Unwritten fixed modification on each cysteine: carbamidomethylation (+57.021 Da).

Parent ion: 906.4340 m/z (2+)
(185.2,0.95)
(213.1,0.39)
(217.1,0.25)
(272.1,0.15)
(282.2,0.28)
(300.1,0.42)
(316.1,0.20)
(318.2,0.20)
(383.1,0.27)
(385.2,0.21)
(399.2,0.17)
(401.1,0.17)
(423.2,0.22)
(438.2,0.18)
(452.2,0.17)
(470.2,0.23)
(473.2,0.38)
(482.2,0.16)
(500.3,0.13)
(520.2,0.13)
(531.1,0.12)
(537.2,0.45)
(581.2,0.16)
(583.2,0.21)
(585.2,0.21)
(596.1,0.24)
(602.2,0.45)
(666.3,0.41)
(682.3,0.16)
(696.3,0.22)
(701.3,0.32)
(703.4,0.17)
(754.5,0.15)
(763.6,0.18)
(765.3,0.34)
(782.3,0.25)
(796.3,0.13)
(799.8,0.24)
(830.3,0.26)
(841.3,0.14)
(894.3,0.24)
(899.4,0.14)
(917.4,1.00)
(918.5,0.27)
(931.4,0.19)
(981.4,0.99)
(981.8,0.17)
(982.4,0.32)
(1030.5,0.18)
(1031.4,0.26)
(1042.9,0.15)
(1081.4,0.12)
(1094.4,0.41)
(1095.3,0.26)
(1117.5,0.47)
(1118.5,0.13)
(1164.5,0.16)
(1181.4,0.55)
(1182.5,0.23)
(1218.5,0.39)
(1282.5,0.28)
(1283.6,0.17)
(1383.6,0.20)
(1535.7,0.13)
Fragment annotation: 185.2 (a2); 213.1 (b2); 272.1 (a3); 282.2 (b3-H2O); 300.1 (b3); 401.1 (a4); 423.2 (y3); 520.2 (y4-NH3); 537.2 (y4); 666.3 (y5); 765.3 (y6); 894.3 (y7); 918.5 (b9); 981.4 (y8); 1094.4 (y9); 1095.3 (y9 isotope); 1164.5 (y10-NH3); 1181.4 (y10); 1182.5 (y10 isotope); 1282.5 (y11); 1283.6 (y11 isotope); 1383.6 (y12)
Best candidate: IVSETTSISEVENM(+15.99)EK (prob. 99%)
PTMs: oxidation on M14 | Formula: C74H126N18O32S | Calculated monoisotopic mass: 1810.8506 Da | Mass error: +1.6 ppm | Cleavages seen: 12 of 15 | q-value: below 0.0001 | Order not shown by the fragments: I1-V2, M14-K16

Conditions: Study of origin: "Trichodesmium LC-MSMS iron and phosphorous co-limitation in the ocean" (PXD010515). The sample is from Trichodesmium erythraeum IMS101. Sample details: strain: IMS101. Protease: trypsin. The mass spectrometer was Orbitrap Fusion. Expect fragment mass errors of up to 0.5 m/z.